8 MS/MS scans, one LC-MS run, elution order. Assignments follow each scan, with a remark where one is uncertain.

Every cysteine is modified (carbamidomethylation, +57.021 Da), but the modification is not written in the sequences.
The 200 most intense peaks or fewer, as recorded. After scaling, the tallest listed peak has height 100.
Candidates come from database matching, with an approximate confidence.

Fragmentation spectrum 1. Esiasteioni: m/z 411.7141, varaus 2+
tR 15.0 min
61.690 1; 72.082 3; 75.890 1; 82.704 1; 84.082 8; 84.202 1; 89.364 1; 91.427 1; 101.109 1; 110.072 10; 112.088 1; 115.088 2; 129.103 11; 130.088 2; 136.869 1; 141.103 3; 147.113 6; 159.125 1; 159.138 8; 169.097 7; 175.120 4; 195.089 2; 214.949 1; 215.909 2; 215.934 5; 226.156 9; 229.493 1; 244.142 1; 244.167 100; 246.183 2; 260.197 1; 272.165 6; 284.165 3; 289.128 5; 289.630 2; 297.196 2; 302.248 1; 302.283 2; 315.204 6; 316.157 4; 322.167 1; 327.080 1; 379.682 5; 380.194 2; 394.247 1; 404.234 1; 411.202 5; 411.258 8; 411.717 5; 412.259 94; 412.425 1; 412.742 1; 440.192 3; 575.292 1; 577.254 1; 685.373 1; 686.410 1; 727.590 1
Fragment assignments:
ion	m/z
y1	147.11
y2	246.18
y7	685.37
b2	195.09
b5	440.19
b6	577.25
b6^2+	289.13
y1-H2O	129.10
y1-NH3	130.09
p^2+	411.72
imm(V)	72.08
imm(K-NH3)	84.08
imm(K)	101.11
imm(H)	110.07
b6^2+ isotope	289.63
Peptide: HGSSAHVK
Match probability: 80%
Neutral mass: 821.414 Da

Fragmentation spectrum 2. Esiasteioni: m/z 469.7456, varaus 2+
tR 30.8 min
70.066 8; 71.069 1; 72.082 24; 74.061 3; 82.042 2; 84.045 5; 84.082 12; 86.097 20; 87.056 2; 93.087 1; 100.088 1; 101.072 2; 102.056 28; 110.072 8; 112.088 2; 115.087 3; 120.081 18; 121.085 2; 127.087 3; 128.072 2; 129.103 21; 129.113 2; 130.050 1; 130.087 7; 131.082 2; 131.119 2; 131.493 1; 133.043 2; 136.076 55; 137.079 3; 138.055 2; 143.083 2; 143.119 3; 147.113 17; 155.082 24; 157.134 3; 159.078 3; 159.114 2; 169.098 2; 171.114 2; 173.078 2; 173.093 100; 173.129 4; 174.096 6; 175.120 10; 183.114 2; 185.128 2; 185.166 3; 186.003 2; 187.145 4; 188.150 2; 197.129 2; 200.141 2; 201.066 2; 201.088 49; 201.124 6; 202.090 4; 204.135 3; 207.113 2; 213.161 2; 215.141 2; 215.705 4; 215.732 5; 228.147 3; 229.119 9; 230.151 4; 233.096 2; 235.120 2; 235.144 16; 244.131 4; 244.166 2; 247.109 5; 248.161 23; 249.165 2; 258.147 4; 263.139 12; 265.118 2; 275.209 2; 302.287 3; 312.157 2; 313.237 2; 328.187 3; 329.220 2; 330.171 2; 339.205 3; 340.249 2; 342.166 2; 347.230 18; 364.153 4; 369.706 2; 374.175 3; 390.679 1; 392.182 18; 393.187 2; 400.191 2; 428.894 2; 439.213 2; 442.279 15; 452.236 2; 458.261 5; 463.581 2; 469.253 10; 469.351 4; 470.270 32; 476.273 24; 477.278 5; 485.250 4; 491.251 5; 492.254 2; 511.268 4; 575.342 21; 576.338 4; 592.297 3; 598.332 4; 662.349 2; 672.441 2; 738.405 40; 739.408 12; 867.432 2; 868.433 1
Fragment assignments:
ion	m/z
y1	147.11
y3	347.23
y4	476.27
y5	575.34
y6	738.41
y6^2+	369.71
b2	201.09
b3	364.15
y1-H2O	129.10
y1-NH3	130.09
y3-H2O	329.22
y4-H2O	458.26
a2	173.09
LS-CO internal	173.13
LS-H2O internal	183.11
LS internal	201.12
VE internal	229.12
YV-CO internal	235.14
YV internal	263.14
EYV-H2O internal	374.18
EYV internal	392.18
imm(V)	72.08
imm(E-H2O)	84.05
imm(K-NH3)	84.08
imm(L/I)	86.10
imm(E)	102.06
imm(Y)	136.08
imm(Y) isotope	137.08
a2 isotope	174.10
b2 isotope	202.09
EYV internal isotope	393.19
y4 isotope	477.28
y6 isotope	739.41
Peptide: AEYVELSK
Match probability: 35%
Lower-ranked matches: AEVYELSK (prob. 30%)
The peaks leave doubt about the order of one residue pair.
Neutral mass: 937.477 Da

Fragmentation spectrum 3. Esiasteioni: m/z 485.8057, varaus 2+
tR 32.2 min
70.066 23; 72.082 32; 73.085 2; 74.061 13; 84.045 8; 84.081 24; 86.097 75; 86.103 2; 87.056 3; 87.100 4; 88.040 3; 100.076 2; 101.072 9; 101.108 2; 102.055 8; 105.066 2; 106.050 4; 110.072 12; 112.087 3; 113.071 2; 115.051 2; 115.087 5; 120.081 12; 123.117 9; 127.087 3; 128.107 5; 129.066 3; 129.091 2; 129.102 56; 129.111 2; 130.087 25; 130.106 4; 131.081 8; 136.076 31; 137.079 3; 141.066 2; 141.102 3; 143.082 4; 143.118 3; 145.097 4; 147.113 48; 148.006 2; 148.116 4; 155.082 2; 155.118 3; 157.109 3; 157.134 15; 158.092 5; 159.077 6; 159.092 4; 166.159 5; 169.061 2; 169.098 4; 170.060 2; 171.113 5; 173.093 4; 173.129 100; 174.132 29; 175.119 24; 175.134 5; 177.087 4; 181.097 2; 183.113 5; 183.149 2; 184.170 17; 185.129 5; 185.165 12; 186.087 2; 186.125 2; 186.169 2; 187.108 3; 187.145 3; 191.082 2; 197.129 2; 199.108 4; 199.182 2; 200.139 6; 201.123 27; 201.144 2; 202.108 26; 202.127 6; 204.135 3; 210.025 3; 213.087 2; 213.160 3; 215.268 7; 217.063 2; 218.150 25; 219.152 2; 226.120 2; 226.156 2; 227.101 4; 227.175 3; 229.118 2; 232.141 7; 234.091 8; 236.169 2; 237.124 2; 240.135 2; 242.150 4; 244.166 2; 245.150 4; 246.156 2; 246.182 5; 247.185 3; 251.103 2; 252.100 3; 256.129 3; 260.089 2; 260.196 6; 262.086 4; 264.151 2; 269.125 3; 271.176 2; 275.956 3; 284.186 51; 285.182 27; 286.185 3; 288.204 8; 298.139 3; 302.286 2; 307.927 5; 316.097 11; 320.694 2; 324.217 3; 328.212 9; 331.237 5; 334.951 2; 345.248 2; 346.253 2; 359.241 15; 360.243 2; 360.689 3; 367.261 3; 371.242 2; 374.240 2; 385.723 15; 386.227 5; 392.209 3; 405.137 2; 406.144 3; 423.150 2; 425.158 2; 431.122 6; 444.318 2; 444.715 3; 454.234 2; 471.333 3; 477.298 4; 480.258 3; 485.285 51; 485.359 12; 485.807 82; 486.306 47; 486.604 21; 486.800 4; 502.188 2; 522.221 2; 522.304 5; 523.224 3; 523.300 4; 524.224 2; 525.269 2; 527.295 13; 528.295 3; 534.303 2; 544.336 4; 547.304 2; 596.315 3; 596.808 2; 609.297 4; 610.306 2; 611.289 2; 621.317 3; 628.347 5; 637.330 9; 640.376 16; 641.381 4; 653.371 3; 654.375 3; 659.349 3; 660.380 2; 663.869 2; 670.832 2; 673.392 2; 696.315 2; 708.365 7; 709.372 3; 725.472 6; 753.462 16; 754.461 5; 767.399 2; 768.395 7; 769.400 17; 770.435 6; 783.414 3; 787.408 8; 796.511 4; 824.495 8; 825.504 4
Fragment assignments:
ion	m/z
y1	147.11
y2	218.15
y3	331.24
y4	444.32
b4	527.30
b4^2+	264.15
b5	640.38
b5^2+	320.69
b6	753.46
b7	824.50
y1-H2O	129.10
y1-NH3	130.09
y2-H2O	200.14
y2-NH3	201.12
a6	725.47
p-NH3^2+	477.30
p^2+	485.81
imm(E-H2O)	84.05
imm(K-NH3)	84.08
imm(L/I)	86.10
imm(Q)	101.07
imm(K)	101.11
imm(E)	102.06
imm(R-NH3)	112.09
imm(L/I) isotope	87.10
y1-H2O isotope	130.11
y1 isotope	148.12
y2-H2O isotope	201.14
y2-NH3 isotope	202.13
y2 isotope	219.15
p^2+ isotope	486.31
b4 isotope	528.30
b5 isotope	641.38
b6 isotope	754.46
b7 isotope	825.50
Peptide: RLQELLAK
Match probability: 50%
Neutral mass: 969.597 Da

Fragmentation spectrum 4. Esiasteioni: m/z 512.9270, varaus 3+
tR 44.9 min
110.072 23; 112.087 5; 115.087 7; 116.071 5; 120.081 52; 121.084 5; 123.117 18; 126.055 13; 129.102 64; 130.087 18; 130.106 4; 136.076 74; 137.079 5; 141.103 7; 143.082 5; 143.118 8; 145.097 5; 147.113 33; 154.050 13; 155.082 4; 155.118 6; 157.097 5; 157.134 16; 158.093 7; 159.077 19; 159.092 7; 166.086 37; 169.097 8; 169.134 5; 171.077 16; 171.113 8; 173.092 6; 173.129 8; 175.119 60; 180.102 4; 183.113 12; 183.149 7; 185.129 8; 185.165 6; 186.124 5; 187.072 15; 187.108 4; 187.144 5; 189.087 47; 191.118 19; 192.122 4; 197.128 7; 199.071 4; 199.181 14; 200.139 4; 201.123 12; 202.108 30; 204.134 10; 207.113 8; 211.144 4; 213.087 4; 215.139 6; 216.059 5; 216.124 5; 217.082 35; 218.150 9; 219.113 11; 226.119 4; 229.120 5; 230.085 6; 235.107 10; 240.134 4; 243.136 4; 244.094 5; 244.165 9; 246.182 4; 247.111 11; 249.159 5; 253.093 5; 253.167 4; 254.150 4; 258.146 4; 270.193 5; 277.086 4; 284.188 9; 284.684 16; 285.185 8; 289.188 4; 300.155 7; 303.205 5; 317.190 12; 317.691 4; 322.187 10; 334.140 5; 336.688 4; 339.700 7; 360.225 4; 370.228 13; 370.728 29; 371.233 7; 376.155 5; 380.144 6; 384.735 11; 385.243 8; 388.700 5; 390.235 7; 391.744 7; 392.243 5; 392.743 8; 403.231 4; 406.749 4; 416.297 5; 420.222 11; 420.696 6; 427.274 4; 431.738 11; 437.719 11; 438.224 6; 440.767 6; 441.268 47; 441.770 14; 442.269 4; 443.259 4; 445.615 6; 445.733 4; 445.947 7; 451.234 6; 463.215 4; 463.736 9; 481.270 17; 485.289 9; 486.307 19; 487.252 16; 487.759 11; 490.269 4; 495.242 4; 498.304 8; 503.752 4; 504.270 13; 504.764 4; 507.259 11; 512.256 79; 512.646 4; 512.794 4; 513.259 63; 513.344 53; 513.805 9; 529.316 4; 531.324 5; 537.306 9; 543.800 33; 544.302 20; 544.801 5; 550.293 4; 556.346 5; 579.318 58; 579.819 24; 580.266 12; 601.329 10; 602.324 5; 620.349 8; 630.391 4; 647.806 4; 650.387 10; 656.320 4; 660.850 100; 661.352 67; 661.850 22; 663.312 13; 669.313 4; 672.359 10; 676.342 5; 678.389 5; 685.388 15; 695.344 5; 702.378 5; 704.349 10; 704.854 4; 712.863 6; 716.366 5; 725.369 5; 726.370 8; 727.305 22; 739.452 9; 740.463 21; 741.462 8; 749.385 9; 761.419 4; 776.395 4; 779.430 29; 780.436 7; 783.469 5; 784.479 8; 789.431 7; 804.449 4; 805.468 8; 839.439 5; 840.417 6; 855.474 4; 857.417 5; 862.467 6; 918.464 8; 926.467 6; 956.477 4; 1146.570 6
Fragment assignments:
ion	m/z
y1	175.12
y3	403.23
y7^2+	437.72
y8^2+	487.25
y9^2+	543.80
y10^2+	579.32
y11^2+	660.85
y12^2+	725.37
b2	217.08
b3	380.14
y1-NH3	158.09
y7-NH3	857.42
y8-NH3	956.48
y12-H2O^2+	716.37
b2-H2O	199.07
a2	189.09
imm(R-NH3)	112.09
imm(Y)	136.08
imm(Y) isotope	137.08
y7^2+ isotope	438.22
y9^2+ isotope	544.30
y9^2+ 2nd isotope	544.80
y10^2+ isotope	579.82
y11^2+ isotope	661.35
y11^2+ 2nd isotope	661.85
Peptide: SEYALVGREELDR
Match probability: 95%
Modifications: none; Share of listed intensity explained: 26%; Protein: NAD(+) kinase (Esi_0005_0164, D8LNS5); Neutral mass: 1535.759 Da
Looks chimeric with: LLRDYQELM[Oxidation]NVK (3+, m/z 513.27): y1 147.11, y2 246.18, y3 360.23, b4 498.30, y4 507.26, y5 620.35, y6 749.39, b6 789.43, b7 918.46

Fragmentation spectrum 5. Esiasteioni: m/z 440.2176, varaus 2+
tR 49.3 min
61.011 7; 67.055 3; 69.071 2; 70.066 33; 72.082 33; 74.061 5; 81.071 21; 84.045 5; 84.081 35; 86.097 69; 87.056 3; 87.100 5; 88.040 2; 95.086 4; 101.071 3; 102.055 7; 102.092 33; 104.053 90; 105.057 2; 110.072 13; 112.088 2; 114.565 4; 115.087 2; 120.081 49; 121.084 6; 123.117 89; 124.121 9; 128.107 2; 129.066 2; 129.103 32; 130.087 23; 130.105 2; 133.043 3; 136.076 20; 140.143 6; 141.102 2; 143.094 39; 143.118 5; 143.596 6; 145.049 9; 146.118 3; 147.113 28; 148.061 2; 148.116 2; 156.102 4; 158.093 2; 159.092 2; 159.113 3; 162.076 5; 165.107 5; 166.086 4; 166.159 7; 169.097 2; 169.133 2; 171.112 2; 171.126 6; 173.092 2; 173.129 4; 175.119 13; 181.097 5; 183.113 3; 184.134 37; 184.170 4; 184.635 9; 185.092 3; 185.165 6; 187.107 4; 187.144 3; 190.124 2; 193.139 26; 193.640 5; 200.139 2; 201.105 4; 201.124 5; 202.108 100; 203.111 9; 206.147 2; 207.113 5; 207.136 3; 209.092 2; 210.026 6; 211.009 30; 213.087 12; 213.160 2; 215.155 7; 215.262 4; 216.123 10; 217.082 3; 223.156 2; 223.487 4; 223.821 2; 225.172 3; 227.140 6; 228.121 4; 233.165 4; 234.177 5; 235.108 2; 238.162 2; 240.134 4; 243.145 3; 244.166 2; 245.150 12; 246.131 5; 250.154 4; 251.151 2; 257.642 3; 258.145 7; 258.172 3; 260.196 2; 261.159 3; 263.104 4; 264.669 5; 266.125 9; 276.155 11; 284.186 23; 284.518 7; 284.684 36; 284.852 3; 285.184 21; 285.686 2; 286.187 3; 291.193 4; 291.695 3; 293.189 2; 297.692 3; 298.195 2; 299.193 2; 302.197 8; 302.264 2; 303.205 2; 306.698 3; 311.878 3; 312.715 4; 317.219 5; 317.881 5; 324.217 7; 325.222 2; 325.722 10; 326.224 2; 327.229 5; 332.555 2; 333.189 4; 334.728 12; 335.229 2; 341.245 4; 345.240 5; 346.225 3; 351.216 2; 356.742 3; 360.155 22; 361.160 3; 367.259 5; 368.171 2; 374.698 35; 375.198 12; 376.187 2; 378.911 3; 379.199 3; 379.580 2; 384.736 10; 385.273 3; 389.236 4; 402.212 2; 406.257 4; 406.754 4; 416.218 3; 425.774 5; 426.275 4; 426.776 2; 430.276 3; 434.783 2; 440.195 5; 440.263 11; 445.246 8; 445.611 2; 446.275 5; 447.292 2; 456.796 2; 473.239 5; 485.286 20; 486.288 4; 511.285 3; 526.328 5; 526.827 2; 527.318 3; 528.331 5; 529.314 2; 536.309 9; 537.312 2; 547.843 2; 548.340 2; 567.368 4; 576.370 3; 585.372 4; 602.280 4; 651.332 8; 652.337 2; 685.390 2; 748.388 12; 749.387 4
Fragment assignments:
ion	m/z
y1	147.11
y2	276.16
y3	389.24
y4	536.31
y5	651.33
y6	748.39
y6^2+	374.70
y1-H2O	129.10
y1-NH3	130.09
y2-H2O	258.15
a2	201.11
PDF internal	360.16
DFI internal	376.19
PDFI internal	473.24
PDFIE internal	602.28
imm(P)	70.07
imm(E-H2O)	84.05
imm(K-NH3)	84.08
imm(L/I)	86.10
imm(D)	88.04
imm(E)	102.06
imm(M)	104.05
imm(F)	120.08
imm(L/I) isotope	87.10
imm(M) isotope	105.06
imm(F) isotope	121.08
y1-H2O isotope	130.11
y1 isotope	148.12
PDF internal isotope	361.16
y6^2+ isotope	375.20
y4 isotope	537.31
y5 isotope	652.34
y6 isotope	749.39
Peptide: MPDFIEK
Match probability: 90%
Modifications: none; Share of listed intensity explained: 32%; Protein: Insulysin isoform 1 (Esi_1103_0001, D7FHU5); Neutral mass: 878.421 Da

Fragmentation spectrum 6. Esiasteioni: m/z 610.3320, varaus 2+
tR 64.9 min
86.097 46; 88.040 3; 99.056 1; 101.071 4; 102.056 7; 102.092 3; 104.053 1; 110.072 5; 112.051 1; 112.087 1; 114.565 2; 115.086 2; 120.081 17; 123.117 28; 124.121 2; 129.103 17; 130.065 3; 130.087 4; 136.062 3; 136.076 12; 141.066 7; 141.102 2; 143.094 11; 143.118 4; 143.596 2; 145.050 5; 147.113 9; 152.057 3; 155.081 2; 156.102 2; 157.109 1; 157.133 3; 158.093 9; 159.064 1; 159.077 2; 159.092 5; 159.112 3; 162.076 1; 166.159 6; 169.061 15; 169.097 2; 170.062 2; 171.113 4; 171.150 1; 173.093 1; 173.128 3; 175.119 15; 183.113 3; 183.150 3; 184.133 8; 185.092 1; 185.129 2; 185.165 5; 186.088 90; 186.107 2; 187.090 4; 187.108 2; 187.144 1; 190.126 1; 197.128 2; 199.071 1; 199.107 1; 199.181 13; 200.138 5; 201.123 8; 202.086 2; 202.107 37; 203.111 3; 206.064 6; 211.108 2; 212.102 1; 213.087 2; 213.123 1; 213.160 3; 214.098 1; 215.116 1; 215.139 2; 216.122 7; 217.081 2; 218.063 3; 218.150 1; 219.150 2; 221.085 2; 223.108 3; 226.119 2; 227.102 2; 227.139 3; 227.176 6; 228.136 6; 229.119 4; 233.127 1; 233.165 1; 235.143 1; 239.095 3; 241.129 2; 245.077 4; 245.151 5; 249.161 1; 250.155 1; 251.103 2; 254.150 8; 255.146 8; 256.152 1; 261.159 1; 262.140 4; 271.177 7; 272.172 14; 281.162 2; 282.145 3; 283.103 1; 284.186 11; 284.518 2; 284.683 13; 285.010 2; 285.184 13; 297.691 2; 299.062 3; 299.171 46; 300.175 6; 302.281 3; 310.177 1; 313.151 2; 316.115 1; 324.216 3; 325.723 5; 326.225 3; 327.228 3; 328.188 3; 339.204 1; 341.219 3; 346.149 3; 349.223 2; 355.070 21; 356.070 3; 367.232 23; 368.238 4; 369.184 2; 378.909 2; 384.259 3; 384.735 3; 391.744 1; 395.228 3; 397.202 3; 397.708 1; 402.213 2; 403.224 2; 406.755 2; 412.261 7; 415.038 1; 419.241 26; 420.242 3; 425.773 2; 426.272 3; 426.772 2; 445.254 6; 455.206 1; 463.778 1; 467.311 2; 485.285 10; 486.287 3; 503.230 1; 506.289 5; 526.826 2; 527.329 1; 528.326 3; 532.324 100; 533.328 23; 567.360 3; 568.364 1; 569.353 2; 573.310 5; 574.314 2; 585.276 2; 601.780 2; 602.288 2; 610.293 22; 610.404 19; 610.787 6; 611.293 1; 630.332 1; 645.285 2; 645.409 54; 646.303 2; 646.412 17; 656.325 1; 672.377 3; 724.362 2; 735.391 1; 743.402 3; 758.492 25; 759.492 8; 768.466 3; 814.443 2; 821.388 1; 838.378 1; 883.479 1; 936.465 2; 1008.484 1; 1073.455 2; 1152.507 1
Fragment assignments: -
Peptide: unknown
Neutral mass: 1218.649 Da

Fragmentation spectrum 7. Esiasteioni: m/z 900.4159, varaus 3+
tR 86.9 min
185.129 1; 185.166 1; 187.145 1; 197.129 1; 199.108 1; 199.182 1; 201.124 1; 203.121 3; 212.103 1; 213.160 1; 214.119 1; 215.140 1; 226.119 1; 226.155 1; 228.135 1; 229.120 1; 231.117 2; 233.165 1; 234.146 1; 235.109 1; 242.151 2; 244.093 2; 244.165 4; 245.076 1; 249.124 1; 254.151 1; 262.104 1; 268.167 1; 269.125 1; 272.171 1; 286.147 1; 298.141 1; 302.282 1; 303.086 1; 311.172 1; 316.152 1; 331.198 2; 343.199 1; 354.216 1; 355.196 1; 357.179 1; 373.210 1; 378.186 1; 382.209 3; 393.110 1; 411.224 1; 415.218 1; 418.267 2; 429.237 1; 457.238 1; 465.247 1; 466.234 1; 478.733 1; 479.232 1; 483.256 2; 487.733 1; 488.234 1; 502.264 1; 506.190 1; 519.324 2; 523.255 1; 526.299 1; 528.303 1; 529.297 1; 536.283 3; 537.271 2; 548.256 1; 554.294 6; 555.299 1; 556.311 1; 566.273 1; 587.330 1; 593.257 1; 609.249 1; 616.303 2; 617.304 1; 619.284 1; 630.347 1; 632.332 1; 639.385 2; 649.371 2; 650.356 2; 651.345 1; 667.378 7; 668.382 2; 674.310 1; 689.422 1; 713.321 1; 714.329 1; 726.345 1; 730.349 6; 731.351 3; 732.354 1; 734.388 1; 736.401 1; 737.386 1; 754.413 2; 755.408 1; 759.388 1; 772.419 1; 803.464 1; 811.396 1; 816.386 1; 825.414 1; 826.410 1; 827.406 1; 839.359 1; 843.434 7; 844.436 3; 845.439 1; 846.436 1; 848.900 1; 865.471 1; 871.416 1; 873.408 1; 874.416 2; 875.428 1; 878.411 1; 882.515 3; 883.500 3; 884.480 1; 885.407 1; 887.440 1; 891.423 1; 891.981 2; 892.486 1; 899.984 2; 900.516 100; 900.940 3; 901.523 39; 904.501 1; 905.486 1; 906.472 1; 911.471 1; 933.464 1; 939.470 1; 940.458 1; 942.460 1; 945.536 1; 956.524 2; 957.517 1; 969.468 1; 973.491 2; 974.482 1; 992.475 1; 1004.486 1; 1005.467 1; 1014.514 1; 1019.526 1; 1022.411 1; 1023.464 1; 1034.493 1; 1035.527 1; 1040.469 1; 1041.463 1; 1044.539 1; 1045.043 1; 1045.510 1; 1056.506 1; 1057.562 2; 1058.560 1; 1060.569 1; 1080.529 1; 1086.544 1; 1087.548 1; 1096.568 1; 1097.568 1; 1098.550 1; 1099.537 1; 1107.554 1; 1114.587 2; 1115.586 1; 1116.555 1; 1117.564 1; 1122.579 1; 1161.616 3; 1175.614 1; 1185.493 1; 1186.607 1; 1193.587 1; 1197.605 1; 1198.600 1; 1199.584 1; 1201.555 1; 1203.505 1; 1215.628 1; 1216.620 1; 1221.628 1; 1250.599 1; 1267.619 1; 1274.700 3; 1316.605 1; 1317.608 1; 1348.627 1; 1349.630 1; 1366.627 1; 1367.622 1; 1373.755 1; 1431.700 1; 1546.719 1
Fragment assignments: -
Peptide: no peptide assigned
Neutral mass: 2698.226 Da

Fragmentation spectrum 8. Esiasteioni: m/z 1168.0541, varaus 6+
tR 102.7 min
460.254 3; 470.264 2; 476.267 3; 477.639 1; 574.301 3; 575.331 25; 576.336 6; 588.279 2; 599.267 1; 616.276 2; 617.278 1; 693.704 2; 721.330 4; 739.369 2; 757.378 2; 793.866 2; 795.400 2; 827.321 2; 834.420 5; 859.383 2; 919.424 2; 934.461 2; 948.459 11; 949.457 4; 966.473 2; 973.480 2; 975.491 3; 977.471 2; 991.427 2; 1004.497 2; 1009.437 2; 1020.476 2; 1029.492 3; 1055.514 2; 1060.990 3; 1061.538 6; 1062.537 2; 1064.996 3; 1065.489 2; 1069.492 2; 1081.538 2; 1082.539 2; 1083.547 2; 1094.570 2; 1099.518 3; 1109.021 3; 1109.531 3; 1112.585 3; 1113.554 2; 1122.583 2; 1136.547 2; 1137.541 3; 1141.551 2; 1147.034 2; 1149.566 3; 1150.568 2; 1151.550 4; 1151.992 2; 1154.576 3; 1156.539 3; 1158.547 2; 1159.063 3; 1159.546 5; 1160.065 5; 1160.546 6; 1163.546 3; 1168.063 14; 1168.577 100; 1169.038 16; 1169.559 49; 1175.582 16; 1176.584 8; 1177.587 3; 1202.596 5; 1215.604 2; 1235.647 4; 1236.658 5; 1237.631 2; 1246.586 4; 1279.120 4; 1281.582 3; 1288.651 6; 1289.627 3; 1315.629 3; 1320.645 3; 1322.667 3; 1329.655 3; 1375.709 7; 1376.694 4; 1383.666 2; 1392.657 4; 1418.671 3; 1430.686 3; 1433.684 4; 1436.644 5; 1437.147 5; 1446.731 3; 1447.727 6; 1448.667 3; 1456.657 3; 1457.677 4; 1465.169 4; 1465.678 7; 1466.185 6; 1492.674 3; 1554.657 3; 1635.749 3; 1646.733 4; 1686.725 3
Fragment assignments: -
Peptide: unassigned
Neutral mass: 7002.281 Da

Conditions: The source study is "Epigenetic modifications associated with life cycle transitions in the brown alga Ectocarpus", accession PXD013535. The biological material was derived from Ectocarpus siliculosus. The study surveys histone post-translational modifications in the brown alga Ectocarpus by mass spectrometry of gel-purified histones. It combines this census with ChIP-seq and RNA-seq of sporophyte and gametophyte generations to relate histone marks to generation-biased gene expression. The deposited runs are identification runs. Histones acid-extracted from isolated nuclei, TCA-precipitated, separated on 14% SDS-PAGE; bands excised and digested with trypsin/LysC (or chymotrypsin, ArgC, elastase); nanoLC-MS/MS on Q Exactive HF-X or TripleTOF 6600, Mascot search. Sample details: strain: Ec32; material: histones from isolated nuclei; extract: acid-extracted histones, SDS-PAGE gel band, protease digest. Digestion: trypsin. Spectra were recorded on Q Exactive HF-X using HCD fragmentation.